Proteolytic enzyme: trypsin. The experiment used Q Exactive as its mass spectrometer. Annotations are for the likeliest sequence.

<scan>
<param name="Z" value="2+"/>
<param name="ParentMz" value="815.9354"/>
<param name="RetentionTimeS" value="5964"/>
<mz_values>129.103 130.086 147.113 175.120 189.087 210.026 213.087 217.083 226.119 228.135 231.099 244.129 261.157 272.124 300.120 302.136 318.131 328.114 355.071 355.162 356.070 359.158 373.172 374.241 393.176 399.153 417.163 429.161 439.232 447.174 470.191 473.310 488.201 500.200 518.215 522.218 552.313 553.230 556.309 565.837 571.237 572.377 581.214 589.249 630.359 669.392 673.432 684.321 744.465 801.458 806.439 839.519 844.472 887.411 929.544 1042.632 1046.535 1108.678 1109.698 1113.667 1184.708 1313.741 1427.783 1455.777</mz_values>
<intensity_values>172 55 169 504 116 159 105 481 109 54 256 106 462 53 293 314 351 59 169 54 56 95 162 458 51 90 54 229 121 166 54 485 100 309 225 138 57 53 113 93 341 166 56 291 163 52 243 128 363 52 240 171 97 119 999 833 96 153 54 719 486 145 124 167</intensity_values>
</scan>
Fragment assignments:
m/z 129.103: y1-H2O
m/z 130.086: y1-NH3
m/z 147.113: y1
m/z 189.087: a2
m/z 213.087: int TE-H2O
m/z 217.083: b2
m/z 228.135: int LN
m/z 231.099: int TE
m/z 244.129: y2-NH3
m/z 261.157: y2
m/z 272.124: int EAA
m/z 300.120: b3-H2O
m/z 302.136: int TEA
m/z 318.131: b3
m/z 373.172: int TEAA
m/z 374.241: y3
m/z 417.163: int DTEA
m/z 429.161: b4-H2O
m/z 447.174: b4
m/z 473.310: y4
m/z 500.200: b5-H2O
m/z 518.215: b5
m/z 571.237: b6-H2O
m/z 572.377: y5
m/z 589.249: b6
m/z 673.432: y6
m/z 684.321: b7-H2O
m/z 744.465: y7
m/z 887.411: b9
m/z 929.544: y9
m/z 1042.632: y10
m/z 1113.667: y11
m/z 1184.708: y12
m/z 1313.741: y13
Proposed sequence: TDTEAALNAATVVLNK
Assignment confidence: 99%
Competing matches: none
Modifications: none; Elemental formula: C69H119N19O26; Monoisotopic mass: 1629.8574 Da; Intensity explained: 74%; Bond coverage: 13 of 15; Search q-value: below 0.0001